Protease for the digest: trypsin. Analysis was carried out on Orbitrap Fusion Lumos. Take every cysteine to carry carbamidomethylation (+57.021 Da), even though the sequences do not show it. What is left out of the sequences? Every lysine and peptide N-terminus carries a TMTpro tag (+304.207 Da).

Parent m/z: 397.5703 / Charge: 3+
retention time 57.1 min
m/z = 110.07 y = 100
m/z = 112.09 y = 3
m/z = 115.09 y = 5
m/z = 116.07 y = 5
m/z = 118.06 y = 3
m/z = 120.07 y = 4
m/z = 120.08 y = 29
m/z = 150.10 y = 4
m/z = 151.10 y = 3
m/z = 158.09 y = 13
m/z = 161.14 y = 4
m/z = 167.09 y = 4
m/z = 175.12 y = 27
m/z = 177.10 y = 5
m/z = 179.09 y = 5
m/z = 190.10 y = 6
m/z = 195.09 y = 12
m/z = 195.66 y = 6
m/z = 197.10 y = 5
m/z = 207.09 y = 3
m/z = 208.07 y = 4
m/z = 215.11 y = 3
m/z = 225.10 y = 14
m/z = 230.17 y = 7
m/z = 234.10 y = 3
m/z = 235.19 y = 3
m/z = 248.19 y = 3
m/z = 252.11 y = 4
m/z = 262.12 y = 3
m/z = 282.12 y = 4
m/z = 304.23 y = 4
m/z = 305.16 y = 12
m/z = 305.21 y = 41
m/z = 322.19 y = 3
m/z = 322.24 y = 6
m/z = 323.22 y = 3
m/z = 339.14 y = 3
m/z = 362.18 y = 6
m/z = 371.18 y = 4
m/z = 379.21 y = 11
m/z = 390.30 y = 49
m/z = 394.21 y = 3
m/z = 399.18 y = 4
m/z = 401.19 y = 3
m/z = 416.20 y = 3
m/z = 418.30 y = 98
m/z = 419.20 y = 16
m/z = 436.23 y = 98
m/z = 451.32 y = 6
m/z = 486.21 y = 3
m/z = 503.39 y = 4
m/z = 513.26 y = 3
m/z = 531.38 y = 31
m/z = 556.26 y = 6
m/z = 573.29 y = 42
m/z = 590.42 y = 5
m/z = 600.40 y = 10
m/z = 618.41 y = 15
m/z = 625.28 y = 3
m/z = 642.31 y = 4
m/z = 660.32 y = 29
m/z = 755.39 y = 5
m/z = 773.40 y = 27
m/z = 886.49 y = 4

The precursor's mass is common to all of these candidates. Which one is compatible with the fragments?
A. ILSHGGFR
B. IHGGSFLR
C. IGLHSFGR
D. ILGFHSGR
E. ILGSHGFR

Candidate A, ILSHGGFR. Matches (b and y ions) = 10 for A, 3 for B, 4 for C, 5 for D and 7 for E.

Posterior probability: 99%
Annotated peaks:
imm. H: 110.07
imm. R-NH3: 112.09
imm. F: 120.08
y1-NH3: 158.09
int HG-CO: 167.09
y1: 175.12
int HG: 195.09
int SH-CO: 197.10
int SH-H2O: 207.09
int SH: 225.10
int HGG: 252.11
int GGF: 262.12
int SHG: 282.12
y2-NH3: 305.16
whole tag: 305.21
y2: 322.19
int SHGG: 339.14
y3-NH3: 362.18
y3: 379.21
a1: 390.30
int HGGF: 399.18
b1: 418.30
y4-NH3: 419.20
y4: 436.23
a2: 503.39
b2: 531.38
y5-NH3: 556.26
y5: 573.29
a3: 590.42
b3-H2O: 600.40
b3: 618.41
y6-H2O: 642.31
y6: 660.32
y7-H2O: 755.39
y7: 773.40